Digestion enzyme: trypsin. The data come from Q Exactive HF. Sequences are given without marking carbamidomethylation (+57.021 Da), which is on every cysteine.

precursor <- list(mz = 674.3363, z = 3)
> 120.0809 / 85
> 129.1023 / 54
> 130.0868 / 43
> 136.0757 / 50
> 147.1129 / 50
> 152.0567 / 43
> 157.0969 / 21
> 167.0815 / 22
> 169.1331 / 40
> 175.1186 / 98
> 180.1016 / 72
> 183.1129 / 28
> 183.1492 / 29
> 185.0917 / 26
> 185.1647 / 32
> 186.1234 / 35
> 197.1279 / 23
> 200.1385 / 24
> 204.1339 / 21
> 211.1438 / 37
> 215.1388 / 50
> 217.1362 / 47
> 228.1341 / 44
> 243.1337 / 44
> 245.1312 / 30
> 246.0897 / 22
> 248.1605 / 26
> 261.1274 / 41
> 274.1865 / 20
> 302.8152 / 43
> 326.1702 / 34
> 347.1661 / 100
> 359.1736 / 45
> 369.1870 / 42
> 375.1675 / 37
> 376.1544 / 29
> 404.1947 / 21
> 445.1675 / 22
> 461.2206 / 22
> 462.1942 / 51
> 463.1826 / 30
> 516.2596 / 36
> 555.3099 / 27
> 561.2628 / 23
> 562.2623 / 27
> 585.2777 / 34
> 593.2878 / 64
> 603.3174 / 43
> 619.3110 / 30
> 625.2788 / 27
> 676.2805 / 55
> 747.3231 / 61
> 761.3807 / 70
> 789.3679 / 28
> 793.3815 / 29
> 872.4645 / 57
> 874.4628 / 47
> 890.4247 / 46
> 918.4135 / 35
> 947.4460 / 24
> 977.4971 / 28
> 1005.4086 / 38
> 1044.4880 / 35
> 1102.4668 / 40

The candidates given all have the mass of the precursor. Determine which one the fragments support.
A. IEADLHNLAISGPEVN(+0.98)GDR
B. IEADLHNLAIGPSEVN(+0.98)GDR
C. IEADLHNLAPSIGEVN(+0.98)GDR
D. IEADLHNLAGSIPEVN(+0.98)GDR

C; IEADLHNLAPSIGEVN(+0.98)GDR. Series b and y, matched ions: 8 for A, 8 for B, 10 for C and 8 for D.

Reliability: almost certain
Peak labels: {"y3": 347.1661, "y1": 175.1186, "y7": 747.3231, "y4": 462.1942, "a2": 215.1388, "b2": 243.1337, "y10": 1044.4880, "b7": 793.3815, "b9": 977.4971, "y9": 947.4460, "y5": 561.2628, "y4-NH3": 445.1675}